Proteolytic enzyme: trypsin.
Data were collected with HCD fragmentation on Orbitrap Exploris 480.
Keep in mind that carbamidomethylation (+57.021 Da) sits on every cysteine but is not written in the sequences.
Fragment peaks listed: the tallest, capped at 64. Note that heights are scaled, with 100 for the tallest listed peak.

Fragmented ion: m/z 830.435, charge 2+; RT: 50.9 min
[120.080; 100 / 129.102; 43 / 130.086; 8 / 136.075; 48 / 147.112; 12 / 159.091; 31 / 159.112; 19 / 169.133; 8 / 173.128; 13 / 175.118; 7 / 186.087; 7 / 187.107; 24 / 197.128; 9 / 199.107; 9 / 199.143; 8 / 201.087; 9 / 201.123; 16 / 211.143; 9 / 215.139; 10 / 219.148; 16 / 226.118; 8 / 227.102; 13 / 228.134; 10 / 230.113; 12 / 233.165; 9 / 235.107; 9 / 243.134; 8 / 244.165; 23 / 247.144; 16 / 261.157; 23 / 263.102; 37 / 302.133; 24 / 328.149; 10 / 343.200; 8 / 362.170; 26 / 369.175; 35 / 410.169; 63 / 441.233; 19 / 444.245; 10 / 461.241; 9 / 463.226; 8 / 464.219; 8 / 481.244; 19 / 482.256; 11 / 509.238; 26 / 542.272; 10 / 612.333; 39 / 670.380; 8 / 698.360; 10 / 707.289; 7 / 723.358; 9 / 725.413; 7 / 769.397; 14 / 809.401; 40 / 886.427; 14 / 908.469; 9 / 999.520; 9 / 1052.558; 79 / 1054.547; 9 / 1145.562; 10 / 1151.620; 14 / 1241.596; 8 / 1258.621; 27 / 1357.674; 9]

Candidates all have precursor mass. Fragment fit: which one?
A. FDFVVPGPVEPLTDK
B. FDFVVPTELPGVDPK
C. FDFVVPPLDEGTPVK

B, that is, FDFVVPTELPGVDPK.

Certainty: 99%
Fragment matches:
120.080  Imm-F
129.102  y1-18
130.086  y1-17
147.112  y1
235.107  a2
244.165  y2
263.102  b2
328.149  int. PTE
362.170  int. DFV
369.175  int. PGVD
410.169  b3
441.233  y4-17
461.241  int. DFVV
481.244  a4
509.238  b4
612.333  y6
725.413  y7
1052.558  y10
1151.620  y11